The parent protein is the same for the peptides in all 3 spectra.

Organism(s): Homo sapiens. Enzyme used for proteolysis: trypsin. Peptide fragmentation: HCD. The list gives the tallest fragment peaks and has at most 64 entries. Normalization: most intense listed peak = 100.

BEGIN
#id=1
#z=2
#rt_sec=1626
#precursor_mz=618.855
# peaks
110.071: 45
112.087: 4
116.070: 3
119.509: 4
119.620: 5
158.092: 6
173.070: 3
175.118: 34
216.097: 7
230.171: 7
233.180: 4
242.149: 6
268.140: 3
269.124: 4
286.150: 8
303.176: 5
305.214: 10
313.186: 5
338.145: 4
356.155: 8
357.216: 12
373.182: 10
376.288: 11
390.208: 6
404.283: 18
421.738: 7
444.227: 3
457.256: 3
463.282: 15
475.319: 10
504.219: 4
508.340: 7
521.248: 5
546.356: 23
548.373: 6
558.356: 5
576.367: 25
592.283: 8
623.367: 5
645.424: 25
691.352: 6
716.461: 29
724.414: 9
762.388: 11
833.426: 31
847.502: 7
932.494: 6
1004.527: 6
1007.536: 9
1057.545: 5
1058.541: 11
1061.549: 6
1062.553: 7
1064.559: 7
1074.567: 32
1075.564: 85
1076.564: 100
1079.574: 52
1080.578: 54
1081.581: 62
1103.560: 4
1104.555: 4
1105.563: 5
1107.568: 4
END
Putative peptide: (+304.21)-VAAVAMSQR
Posterior probability: 99%
Ions assigned:
y1 175.118
y2 303.176
y3 390.208
y4 521.248
y5 592.283
y6 691.352
y7 762.388
y8 833.426
b1 404.283
b2 475.319
b3 546.356
b4 645.424
b5 716.461
b6 847.502
y1-NH3 158.092
y2-NH3 286.150
y3-NH3 373.182
y4-NH3 504.219
a1 376.288
int(AAV) 242.149
int(AAVA) 313.186
Imm-R-NH3 112.087
cleaved tag 305.214

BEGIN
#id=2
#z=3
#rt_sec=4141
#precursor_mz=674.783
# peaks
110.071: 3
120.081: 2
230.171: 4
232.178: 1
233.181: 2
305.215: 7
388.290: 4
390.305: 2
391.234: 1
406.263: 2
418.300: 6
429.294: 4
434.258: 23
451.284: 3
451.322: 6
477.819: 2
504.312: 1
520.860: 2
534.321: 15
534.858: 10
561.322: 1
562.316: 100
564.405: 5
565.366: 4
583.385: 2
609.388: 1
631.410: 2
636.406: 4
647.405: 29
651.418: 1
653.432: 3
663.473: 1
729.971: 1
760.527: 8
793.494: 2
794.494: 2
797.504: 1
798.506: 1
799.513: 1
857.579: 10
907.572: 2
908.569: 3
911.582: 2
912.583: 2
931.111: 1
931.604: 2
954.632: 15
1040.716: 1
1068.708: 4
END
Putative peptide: (+304.21)-LFAK(+304.21)PPPVIK(+304.21)
Posterior probability: 99%
Ions assigned:
y1 451.322
y2 564.405
y3 663.473
y4 760.527
y5 857.579
y5^2 429.294
y6 954.632
y6^2 477.819
b1 418.300
b2 565.366
b3 636.406
b4 1068.708
b4^2 534.858
b5^2 583.385
b8^2 729.971
a1 390.305
a4 1040.716
int(PPPV) 391.234
int(FAK(+304.21)) 651.418
Imm-F 120.081
cleaved tag 305.215

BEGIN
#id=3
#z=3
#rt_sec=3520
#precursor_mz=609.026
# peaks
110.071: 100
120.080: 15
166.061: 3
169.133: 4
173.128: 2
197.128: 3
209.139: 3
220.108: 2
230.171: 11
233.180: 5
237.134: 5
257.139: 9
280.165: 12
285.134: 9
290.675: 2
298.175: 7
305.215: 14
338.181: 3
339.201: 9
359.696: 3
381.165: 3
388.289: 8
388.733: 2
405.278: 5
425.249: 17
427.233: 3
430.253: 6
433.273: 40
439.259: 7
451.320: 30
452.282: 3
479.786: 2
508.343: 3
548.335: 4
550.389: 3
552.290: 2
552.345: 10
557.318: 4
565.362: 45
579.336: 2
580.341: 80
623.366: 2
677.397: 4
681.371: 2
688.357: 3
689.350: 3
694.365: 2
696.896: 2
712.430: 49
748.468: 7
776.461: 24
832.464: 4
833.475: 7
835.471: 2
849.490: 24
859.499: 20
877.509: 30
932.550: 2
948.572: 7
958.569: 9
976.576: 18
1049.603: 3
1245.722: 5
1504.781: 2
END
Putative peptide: (+304.21)-QFPVTVHFNK(+304.21)
Posterior probability: 99%
Ions assigned:
y1 451.320
y2 565.362
y3 712.430
y4 849.490
y4^2 425.249
y6 1049.603
y8 1245.722
y8^2 623.366
y9^2 696.896
b1 433.273
b2 580.341
b3 677.397
b4 776.461
b5 877.509
b6 976.576
b7^2 557.318
y2-NH3 548.335
y4-NH3 832.464
b5-H2O 859.499
b6-H2O 958.569
a1 405.278
a2 552.345
a4 748.468
int(PV-CO) 169.133
int(PV) 197.128
int(VH-CO) 209.139
int(VH) 237.134
int(HF-CO) 257.139
int(PVT-H2O) 280.165
int(HF) 285.134
int(PVT) 298.175
int(TVH) 338.181
int(PVTVHF) 681.371
Imm-H 110.071
Imm-F 120.080
cleaved tag 305.215

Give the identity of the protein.
Probable ATP-dependent RNA helicase DHX37 (DHX37, Q8IY37).

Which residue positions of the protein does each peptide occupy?
VAAVAMSQR (309-317), LFAKPPPVIK (422-431), QFPVTVHFNK (436-445).

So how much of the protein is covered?
Sequence coverage: 29/1157 residues, 3%.